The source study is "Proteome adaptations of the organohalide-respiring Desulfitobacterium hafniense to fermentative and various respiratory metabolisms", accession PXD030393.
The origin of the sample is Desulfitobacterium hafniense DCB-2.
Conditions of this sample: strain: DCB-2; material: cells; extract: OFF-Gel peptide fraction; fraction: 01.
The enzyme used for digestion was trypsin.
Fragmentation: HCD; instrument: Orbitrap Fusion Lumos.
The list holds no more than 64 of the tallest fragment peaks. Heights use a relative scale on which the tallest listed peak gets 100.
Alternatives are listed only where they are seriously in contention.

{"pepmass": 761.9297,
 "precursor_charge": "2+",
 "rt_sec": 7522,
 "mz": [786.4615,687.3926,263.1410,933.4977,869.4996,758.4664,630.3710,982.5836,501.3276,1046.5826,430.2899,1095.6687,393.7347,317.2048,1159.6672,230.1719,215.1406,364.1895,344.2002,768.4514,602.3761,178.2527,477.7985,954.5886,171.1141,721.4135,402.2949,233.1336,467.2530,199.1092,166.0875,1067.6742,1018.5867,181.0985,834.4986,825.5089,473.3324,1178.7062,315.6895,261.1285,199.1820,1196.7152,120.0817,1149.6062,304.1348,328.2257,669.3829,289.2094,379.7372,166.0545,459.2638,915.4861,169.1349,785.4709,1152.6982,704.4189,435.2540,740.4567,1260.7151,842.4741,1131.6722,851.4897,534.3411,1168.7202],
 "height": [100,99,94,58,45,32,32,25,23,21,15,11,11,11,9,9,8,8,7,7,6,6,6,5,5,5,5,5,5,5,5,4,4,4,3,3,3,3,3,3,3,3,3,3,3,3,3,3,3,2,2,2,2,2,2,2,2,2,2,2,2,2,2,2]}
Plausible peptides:
  (tmt)-SLAEGVM(ox)LLTPF (prob. 0.99)
Modifications: a TMT 6/10/11-plex tag on the N-terminus and oxidation on M7; Elemental formula: C67[13C]4H116N13[15N]O20S; Matched intensity: 88%; Bond coverage: 11 of 11; Source protein: Extracellular ligand-binding receptor (Dhaf_4926, B8G0I4); Organism: Desulfitobacterium hafniense; Precursor neutral mass: 1521.845 Da; Residues whose order the peaks leave open: none
Identified fragments: 166.0875 y1, 263.1410 y2, 364.1895 y3, 317.2048 b1, 430.2899 b2, 501.3276 b3, 630.3710 b4, 687.3926 b5, 786.4615 b6, 933.4977 b7, 1046.5826 b8, 1159.6672 b9, 1260.7151 b10, 459.2638 y4-H2O, 669.3829 b5-H2O, 768.4514 b6-H2O, 869.4996 b7-CH4SO, 915.4861 b7-H2O, 982.5836 b8-CH4SO, 1095.6687 b9-CH4SO, 1196.7152 b10-CH4SO, 289.2094 a1, 402.2949 a2, 473.3324 a3, 602.3761 a4, 758.4664 a6, 1018.5867 a8, 1131.6722 a9, 171.1141 TP-CO internal, 181.0985 TP-H2O internal, 199.1092 TP internal, 215.1406 LT internal, 233.1336 M(ox)L-CO internal, 261.1285 M(ox)L internal, 304.1348 GVM(ox) internal, 328.2257 LLT internal, 120.0817 Imm-F, 230.1719 whole tag